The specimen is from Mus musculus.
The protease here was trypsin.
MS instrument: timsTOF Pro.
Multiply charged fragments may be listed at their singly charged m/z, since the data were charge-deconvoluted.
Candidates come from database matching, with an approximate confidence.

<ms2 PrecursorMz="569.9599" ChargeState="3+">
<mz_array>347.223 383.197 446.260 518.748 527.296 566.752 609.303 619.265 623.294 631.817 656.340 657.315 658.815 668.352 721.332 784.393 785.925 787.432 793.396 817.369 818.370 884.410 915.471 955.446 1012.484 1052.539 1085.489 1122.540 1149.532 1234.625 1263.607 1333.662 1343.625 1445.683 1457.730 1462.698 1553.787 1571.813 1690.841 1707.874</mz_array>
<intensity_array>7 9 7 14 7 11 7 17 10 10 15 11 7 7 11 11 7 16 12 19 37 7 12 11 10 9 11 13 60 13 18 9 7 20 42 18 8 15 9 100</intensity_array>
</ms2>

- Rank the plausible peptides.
  1) HLLYEHQNNLAEVK (0.90)

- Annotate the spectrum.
  - 446.260: y4
- 787.432: y7 +NNL
- 1052.539: y9 +HQ
- 1457.730: y12 +LYE
- 785.925: y13++ +L
- 527.296: b4
- 656.340: b5 +E
- 793.396: b6 +H
- 1149.532: b9 +QNN
- 631.817: b10++ +L
- 1333.662: b11 +A
- 1462.698: b12 +E
- 1553.787: y13-NH3
- 566.752: b9-NH3++
- 623.294: b10-NH3++
- 658.815: b11-NH3++
- 1445.683: b12-NH3
- 1707.874: p